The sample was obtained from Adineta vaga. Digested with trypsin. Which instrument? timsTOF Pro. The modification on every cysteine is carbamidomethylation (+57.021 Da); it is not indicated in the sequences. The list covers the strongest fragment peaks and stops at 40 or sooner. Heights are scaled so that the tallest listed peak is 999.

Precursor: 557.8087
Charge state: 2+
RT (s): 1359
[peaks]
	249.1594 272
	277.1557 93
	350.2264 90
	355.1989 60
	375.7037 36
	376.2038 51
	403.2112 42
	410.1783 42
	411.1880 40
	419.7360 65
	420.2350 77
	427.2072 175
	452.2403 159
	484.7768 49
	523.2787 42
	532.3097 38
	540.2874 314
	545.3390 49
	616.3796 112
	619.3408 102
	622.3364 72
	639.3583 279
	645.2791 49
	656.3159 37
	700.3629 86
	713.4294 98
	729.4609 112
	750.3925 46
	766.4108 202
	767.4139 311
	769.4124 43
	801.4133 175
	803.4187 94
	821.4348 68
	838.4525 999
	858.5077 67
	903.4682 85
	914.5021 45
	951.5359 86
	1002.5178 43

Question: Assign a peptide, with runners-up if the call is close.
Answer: YIAQVLHDR
Estimated confidence: 0.99

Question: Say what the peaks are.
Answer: {"427.2072": "y3", "540.2874": "y4", "639.3583": "y5", "767.4139": "y6", "838.4525": "y7", "419.7360": "y7²⁺", "951.5359": "y8", "277.1557": "b2", "410.1783": "y3-NH3", "622.3364": "y5-NH3", "750.3925": "y6-NH3", "375.7037": "y6-NH3²⁺", "821.4348": "y7-NH3", "249.1594": "a2"}